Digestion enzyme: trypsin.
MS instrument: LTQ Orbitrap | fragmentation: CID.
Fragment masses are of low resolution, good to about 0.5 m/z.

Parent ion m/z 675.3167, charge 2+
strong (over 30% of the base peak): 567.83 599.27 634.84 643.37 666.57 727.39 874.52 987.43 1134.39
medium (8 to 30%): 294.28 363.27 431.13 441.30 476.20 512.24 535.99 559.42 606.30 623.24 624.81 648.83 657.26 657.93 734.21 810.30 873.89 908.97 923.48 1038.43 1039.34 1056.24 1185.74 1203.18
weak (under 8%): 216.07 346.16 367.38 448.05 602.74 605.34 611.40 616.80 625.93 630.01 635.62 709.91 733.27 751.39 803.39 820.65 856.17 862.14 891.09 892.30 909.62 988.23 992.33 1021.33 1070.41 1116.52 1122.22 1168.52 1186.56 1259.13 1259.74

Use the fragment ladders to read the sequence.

Given a precursor m/z of 675.3167 and a charge of 2+, the neutral mass equals 1348.619 Da.

Beginning at water plus a proton (19.018), read the y ions from the C-terminus:
y2 294.28: +275.26 = possibly C(+57.02) + D, or F + K/Q, or K/Q + M(+15.99) (order not shown)
y3 441.30: +147.02 = F
y4 512.24: +70.94 = A
y5 599.27: +87.03 = S
y6 727.39: +128.12 = K/Q
y7 874.52: +147.13 = maybe F, or M(+15.99)
y8 987.43: +112.91 = L/I
y9 1134.39: +146.96 = maybe F, or M(+15.99)
Between the last y ion and the whole peptide (MH+): 215.24 = possibly K/Q + S, or N + T (order not shown)

b series, N-terminal end first, starting from the mass of a proton (1.007):
b2 216.07: +215.06 = possibly K/Q + S, or N + T (order not shown)
b3 363.27: +147.20 = maybe F, or M(+15.99)
b4 476.20: +112.93 = L/I
b5 623.24: +147.04 = maybe F, or M(+15.99)
b6 751.39: +128.15 = K/Q
b 1056.24: +304.85 = a gap, left open
Remaining mass between the last b ion and MH+ - H2O: 275.38 = possibly C(+57.02) + D, or F + K/Q, or K/Q + M(+15.99) (order not shown)

Sequence with mass gaps: <gap 215.06><gap 147.20>L<gap 147.04>(K/Q)SAF<gap 275.26>. Leu and Ile weigh the same, so both are written L.

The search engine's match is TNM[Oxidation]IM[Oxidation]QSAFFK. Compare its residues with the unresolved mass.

- TN: calculated 215.091, observed 215.06
- M[Oxidation]: calculated 147.035, observed 147.20
- M[Oxidation]: calculated 147.035, observed 147.04
- FK: calculated 275.163, observed 275.26
Calculated mass 1348.616 Da; observed 1348.619 Da.

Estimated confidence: firm
Interpreted peaks: y2 +FK 294.28, y3 +F 441.30, y4 +A 512.24, y5 +S 599.27, y6 +Q 727.39, y7 +M[Oxidation] 874.52, y8 +I 987.43, y9 +M[Oxidation] 1134.39, y9^2 567.83, y10^2 +N 624.81, b2 +TN 216.07, b3 +M[Oxidation] 363.27, b4 +I 476.20, b5 +M[Oxidation] 623.24, b6 +Q 751.39, b9 +SAF 1056.24, y9-H2O 1116.52, b3-NH3 346.16, b5-H2O 605.34, b5-NH3 606.30, b6-H2O 733.27, b6-NH3 734.21, b8-NH3 892.30, b9-H2O 1038.43, a4 448.05, a7 810.30, parent-H2O^2 666.57, y8 13C 988.23